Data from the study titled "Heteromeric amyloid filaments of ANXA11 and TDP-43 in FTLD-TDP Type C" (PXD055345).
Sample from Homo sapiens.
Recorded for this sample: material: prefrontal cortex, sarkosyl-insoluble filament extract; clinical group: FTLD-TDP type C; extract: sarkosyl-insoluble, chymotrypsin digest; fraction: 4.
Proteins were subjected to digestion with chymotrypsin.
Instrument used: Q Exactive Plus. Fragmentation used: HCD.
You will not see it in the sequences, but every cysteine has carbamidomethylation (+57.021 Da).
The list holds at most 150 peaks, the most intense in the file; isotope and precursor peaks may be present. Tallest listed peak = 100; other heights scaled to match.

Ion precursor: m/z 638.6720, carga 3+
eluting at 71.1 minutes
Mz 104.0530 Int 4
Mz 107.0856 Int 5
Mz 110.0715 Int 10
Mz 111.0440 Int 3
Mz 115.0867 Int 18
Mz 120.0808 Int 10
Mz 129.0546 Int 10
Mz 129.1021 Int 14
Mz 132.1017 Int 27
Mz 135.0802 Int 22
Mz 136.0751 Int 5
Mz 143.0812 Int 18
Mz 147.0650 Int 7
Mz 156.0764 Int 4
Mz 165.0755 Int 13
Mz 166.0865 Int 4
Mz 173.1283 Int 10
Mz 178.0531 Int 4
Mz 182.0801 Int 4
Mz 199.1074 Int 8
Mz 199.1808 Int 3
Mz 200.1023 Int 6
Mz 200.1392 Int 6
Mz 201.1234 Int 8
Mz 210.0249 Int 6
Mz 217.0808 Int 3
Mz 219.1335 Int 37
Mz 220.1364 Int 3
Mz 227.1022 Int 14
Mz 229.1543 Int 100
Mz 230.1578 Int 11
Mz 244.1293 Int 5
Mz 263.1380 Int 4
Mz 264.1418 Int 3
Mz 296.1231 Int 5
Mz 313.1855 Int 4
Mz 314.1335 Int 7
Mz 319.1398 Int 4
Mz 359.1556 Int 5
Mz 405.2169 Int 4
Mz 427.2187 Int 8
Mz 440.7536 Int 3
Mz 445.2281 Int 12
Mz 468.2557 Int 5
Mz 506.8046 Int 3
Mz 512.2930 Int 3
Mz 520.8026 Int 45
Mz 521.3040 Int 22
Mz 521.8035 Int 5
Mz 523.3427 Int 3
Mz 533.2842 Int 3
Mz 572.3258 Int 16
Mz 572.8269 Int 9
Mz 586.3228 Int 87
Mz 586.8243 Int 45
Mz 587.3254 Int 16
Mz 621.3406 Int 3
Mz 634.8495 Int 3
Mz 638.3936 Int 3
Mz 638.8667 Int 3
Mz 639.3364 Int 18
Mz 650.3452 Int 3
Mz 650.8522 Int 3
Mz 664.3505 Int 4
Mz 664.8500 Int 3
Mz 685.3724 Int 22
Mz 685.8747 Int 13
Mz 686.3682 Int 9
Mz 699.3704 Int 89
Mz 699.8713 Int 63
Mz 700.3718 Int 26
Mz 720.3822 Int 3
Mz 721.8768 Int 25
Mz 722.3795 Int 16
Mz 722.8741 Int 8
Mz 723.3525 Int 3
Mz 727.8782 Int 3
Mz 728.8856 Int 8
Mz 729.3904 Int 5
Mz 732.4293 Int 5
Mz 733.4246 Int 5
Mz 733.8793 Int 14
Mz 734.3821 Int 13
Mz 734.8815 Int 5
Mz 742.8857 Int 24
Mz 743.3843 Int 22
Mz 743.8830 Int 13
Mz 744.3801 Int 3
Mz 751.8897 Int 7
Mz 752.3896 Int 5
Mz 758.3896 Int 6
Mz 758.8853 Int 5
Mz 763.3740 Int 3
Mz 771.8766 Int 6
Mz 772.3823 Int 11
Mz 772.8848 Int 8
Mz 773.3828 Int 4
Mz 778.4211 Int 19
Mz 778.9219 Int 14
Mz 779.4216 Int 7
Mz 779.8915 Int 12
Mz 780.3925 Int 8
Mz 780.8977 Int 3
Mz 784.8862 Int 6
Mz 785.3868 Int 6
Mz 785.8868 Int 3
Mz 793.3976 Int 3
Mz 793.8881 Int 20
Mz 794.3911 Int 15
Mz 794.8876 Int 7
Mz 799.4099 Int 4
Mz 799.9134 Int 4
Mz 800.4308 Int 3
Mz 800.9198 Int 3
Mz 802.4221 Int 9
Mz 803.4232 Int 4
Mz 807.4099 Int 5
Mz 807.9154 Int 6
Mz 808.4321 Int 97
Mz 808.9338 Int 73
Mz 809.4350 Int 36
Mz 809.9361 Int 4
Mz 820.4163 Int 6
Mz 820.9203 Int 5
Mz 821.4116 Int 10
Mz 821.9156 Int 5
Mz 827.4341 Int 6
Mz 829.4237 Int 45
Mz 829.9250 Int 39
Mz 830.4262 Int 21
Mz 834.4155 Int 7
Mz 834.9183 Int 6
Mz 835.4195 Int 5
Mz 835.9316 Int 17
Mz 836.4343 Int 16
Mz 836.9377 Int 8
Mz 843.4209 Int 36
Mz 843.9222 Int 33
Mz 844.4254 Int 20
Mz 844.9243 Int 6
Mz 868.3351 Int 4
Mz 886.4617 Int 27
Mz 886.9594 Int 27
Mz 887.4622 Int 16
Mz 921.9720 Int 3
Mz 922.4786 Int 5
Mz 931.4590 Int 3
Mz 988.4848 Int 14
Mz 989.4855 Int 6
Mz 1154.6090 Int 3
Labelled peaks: 132.1017 (y1 +L); 229.1543 (y2 +P); 802.4221 (y7); 931.4590 (y8 +E); 988.4848 (y9 +G); 721.8768 (y13 2+); 778.4211 (y14 2+ +I); 835.9316 (y15 2+ +D); 886.4617 (y16 2+ +T); 921.9720 (y17 2+ +A); 143.0812 (b2 +AA); 244.1293 (b3 +T); 359.1556 (b4 +D); 699.3704 (b7 +IAR); 827.4341 (b8 +Q); 793.8881 (b15 2+); 843.4209 (b16 2+ +V); 405.2169 (b8-H2O 2+); 784.8862 (b15-H2O 2+); 834.4155 (b16-H2O 2+); 115.0867 (a2); 230.1578 (y2 iso1); 700.3718 (b7 iso1); 722.3795 (y13 2+ iso1); 778.9219 (y14 2+ iso1); 779.4216 (y14 2+ iso2); 785.3868 (b15-H2O 2+ iso1); 785.8868 (b15-H2O 2+ iso2); 794.3911 (b15 2+ iso1); 794.8876 (b15 2+ iso2); 803.4232 (y7 iso1); 834.9183 (b16-H2O 2+ iso1); 835.4195 (b16-H2O 2+ iso2); 836.4343 (y15 2+ iso1); 836.9377 (y15 2+ iso2); 843.9222 (b16 2+ iso1); 844.4254 (b16 2+ iso2); 844.9243 (b16 2+ iso3); 886.9594 (y16 2+ iso1); 887.4622 (y16 2+ iso2); 922.4786 (y17 2+ iso1); 989.4855 (y9 iso1)
ID: AATDIARQVGEGCRTVPL, probability 90%
Modified residues: only the fixed ones
Molecular formula: C79H136N26O27S
Theoretical neutral mass: 1912.9789 Da
Mass error: +8.0 ppm
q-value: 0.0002
Precursor neutral mass: 1912.994 Da
Residues whose order the peaks leave open: A6-R7, G12-T15